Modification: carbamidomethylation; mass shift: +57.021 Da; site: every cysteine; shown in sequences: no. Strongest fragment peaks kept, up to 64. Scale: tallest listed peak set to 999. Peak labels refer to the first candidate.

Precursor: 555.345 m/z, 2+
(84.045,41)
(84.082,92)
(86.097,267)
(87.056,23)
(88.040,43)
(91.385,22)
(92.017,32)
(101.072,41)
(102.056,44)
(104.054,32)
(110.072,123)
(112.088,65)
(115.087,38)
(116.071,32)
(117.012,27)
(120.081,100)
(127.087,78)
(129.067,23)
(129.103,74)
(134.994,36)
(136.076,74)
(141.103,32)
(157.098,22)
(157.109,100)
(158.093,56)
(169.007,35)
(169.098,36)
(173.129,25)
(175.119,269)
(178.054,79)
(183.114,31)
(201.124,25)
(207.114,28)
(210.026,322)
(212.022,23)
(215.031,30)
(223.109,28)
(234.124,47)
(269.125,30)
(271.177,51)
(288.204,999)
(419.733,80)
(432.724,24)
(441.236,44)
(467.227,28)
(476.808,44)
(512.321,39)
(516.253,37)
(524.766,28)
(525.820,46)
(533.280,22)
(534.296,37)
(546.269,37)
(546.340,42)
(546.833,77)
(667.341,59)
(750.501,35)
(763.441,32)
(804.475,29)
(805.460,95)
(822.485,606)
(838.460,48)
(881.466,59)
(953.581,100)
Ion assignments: 84.045 immonium Q-NH3, 86.097 immonium L/I, 88.040 immonium D, 101.072 immonium Q, 112.088 immonium R-NH3, 157.109 y1-H2O, 158.093 y1-NH3, 175.119 y1, 271.177 y2-NH3, 288.204 y2, 546.340 p-H2O++, 546.833 p-NH3++, 804.475 b7-H2O, 805.460 b7-NH3, 822.485 b7, 953.581 y8
Possible sequences:
- RPVIQLDLR (90%)
Elemental formula: C49H88N16O13

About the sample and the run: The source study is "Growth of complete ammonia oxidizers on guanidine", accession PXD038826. Sample organism: Candidatus Nitrospira inopinata. The digesting enzyme was trypsin. Note that the data were acquired on Q Exactive HF with HCD fragmentation.